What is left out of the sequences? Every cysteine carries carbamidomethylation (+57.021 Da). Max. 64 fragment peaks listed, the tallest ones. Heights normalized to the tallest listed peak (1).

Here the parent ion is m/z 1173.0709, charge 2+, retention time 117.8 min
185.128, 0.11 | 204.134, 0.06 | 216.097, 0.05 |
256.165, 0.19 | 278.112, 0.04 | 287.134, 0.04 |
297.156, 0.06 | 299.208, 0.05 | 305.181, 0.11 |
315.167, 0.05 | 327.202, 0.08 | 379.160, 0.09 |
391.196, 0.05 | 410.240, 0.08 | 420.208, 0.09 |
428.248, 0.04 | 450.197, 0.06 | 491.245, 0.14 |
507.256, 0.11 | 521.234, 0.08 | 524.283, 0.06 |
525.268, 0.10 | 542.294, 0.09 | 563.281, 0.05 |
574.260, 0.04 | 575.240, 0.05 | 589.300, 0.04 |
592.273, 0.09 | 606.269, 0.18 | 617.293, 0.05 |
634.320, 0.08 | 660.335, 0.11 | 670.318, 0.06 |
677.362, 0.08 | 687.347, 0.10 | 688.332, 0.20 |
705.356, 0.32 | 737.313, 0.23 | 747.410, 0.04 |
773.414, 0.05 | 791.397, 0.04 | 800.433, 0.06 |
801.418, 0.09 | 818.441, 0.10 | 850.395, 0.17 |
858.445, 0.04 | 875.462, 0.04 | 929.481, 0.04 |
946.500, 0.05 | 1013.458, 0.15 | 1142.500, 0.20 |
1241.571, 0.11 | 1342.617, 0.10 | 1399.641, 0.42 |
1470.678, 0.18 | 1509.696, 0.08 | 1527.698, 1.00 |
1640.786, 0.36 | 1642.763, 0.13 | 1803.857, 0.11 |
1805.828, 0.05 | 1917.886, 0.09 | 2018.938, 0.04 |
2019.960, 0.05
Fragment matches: 204.134 (y2) | 305.181 (y3) | 420.208 (y4) | 491.245 (y5) | 606.269 (y6) | 737.313 (y7) | 850.395 (y8) | 1013.458 (y9) | 1142.500 (y10) | 1241.571 (y11) | 1342.617 (y12) | 1399.641 (y13) | 1470.678 (y14) | 1527.698 (y15) | 1640.786 (y16) | 1803.857 (y17) | 1917.886 (y18) | 2018.938 (y19) | 185.128 (b2) | 256.165 (b3) | 327.202 (b4) | 428.248 (b5) | 542.294 (b6) | 705.356 (b7) | 818.441 (b8) | 875.462 (b9) | 946.500 (b10) | 1509.696 (y15-H2O) | 410.240 (b5-H2O) | 524.283 (b6-H2O) | 525.268 (b6-NH3) | 687.347 (b7-H2O) | 688.332 (b7-NH3) | 800.433 (b8-H2O) | 801.418 (b8-NH3) | 299.208 (a4) | 677.362 (a7) | 216.097 (int. TN) | 278.112 (int. NY) | 287.134 (int. ATN) | 315.167 (int. AAAT) | 379.160 (int. TNY) | 391.196 (int. NYI) | 450.197 (int. ATNY)
Peptide: IAAATNYIGAGTVEYLMDADTGK (99%)
Elemental formula: C102H161N25O36S | Precursor mass error: +0.7 ppm | Explained intensity: 83% | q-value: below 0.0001 | Order not fixed by the main ion series: I1-A2, G22-K23

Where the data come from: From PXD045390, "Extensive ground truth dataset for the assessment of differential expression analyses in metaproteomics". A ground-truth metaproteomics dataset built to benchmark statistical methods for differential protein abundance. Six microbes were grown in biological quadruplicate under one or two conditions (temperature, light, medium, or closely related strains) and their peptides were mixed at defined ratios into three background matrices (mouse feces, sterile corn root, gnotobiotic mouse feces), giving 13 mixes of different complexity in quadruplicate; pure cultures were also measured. The protease used was trypsin. Run on Orbitrap Exploris 480, fragmented with HCD.